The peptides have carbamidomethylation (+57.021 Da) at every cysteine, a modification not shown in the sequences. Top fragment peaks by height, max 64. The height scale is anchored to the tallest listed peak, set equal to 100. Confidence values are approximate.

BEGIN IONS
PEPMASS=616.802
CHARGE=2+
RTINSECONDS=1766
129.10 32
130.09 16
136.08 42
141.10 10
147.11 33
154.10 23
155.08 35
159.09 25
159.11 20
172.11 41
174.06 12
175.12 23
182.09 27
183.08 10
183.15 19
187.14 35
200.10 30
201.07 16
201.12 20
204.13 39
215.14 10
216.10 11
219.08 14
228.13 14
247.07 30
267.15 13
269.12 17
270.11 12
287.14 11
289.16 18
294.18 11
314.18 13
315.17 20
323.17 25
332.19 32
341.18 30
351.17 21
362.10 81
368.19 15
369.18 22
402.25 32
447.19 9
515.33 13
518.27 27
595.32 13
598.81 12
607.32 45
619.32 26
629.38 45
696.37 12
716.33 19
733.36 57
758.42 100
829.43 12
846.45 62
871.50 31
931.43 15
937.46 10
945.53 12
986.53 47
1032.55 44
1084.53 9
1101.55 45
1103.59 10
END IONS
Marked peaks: 758.42 -> y6, 362.10 -> b3, 986.53 -> y8, 629.38 -> y5, 1101.55 -> y9, 402.25 -> y3, 871.50 -> y7, 247.07 -> b2, 175.12 -> y1, 289.16 -> y2, 219.08 -> a2, 515.33 -> y4, 1084.53 -> y9-NH3
ID: MDDIENIINR
ID confidence: 99%
Runners-up: none close
Modified residues: none
Elemental formula: C50H85N15O19S
Cleavages seen: 9 of 9
Observed mass: 1231.589 Da
Residues the ladder does not order: none

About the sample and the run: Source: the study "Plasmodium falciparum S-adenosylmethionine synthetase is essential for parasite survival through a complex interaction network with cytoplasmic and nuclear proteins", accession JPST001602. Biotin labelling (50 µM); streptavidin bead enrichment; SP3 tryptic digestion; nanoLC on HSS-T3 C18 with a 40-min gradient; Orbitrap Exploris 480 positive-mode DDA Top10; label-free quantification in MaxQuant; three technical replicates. The sample: organism: Plasmodium falciparum; strain: NF54; extract: streptavidin pull-down of biotinylated proteins; method: nanoLC-MS/MS Orbitrap Exploris 480 DDA positive mode. Digestion was done with trypsin. The technique used to fragment the peptides was HCD.